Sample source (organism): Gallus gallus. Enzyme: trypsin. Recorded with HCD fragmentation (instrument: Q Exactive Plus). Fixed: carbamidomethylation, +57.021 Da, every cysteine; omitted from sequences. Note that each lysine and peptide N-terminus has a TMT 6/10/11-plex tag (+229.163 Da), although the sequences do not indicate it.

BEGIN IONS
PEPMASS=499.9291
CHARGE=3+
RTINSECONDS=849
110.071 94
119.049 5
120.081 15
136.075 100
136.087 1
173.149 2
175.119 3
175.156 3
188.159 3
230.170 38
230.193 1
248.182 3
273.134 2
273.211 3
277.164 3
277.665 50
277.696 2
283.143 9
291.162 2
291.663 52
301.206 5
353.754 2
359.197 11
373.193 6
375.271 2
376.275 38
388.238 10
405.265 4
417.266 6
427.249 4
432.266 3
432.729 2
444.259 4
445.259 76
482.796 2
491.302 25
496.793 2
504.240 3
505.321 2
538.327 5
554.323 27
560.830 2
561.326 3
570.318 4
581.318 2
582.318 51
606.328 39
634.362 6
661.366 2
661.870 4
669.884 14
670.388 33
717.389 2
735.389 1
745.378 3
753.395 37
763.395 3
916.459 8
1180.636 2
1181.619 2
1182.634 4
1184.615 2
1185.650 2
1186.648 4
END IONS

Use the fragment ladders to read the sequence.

The precursor ion (m/z 499.9291, charge 3+) has a neutral mass of 1496.765 Da.

y series from the C-terminal end, starting value H2O + H+ (19.018):
y1 376.275: +357.257 = K(+229.16)
y2 491.302: +115.027 = D
y3 606.328: +115.026 = D
y4 753.395: +147.067 = F
y5 916.459: +163.064 = Y
Whole peptide (MH+) minus the last y ion: 581.31 = a gap that this step does not resolve

With a proton (1.007) as the starting point, the b ladder from the N-terminus reads:
b1 301.206: +300.199 = A with the terminal +229.16
b2 388.238: +87.032 = S
b3 445.259: +57.021 = G
b4 582.318: +137.059 = H
b5 745.378: +163.060 = Y

Matched to ASGHYFDDK, 1496.767 Da calc.

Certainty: 0.99
Marked peaks: 110.071 immonium H; 120.081 immonium F; 136.075 immonium Y; 230.170 cleaved tag; 273.211 a1; 291.663 b4 2+; 301.206 b1; 373.193 b5 2+; 376.275 y1; 388.238 b2; 417.266 a3; 427.249 b3-H2O; 445.259 b3; 491.302 y2; 504.240 b7 2+; 554.323 a4; 582.318 b4; 606.328 y3; 717.389 a5; 735.389 y4-H2O; 745.378 b5; 753.395 y4; 916.459 y5